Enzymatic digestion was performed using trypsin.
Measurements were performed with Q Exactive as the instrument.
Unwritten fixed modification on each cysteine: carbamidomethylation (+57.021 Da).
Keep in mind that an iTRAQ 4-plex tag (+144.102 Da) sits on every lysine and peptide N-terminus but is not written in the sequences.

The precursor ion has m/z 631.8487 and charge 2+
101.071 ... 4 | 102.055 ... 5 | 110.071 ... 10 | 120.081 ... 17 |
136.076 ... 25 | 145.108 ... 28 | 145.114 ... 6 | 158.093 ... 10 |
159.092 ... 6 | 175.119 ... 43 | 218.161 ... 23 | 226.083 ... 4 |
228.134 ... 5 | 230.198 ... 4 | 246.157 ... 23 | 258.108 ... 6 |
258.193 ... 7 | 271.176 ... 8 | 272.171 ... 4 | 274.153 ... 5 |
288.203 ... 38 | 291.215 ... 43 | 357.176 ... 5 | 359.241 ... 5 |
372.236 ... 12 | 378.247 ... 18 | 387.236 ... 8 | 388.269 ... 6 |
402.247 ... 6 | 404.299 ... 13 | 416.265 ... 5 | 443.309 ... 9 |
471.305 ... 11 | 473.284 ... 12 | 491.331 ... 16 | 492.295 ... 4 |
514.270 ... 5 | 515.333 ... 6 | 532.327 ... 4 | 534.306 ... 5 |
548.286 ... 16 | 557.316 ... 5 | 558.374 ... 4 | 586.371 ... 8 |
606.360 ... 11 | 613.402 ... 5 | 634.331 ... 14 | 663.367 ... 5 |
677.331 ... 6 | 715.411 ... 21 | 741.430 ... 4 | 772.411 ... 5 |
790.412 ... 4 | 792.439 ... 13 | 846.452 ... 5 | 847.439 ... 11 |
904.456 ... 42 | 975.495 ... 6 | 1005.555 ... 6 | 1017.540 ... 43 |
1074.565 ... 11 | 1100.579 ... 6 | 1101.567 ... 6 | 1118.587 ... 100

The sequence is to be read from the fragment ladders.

Converting the precursor at m/z 631.8487 (2+) to neutral mass gives 1261.683 Da.

The y series is read from the C-terminus and starts from water plus a proton (19.018):
y1 175.119: +156.101 = R
y2 288.203: +113.084 = L/I
y4 548.286: +260.083 = a gap consistent with E + M
y5 677.331: +129.045 = E
y6 790.412: +113.081 = L/I
y7 847.439: +57.027 = G
y8 904.456: +57.017 = G
y9 1017.540: +113.084 = L/I
Remainder from the last y ion to MH+: 245.15 = T with the terminal +144.10

Series: b; read from: N-terminus; start: a proton (1.007):
b1 246.157: +245.150 = T with the terminal +144.10
b2 359.241: +113.084 = L/I
b3 416.265: +57.024 = G
b4 473.284: +57.019 = G
b5 586.371: +113.087 = L/I
b6 715.411: +129.040 = E
b7 846.452: +131.041 = M
b8 975.495: +129.043 = E
Delta mass, final b ion to full peptide (MH+ minus water): 269.18 = a gap consistent with L/I + R

So the match is TLGGLEMELR, and its mass works out to 1261.682 Da. Note that the steps do not separate L from I.

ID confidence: 0.99
Assigned peaks: y9 = 1017.540; y1 = 175.119; y8 = 904.456; y2 = 288.203; cleaved tag = 145.108; a1 = 218.161; b1 = 246.157; b6 = 715.411; y4 = 548.286; b4 = 473.284; y7 = 847.439; y1-NH3 = 158.093; b5 = 586.371; y2-NH3 = 271.176; b8 = 975.495; a3 = 388.269; y5 = 677.331; b7 = 846.452; b2 = 359.241; int(LGG) = 228.134; E immonium = 102.055; b3 = 416.265; int(GGLE) = 357.176; y6 = 790.412; a5 = 558.374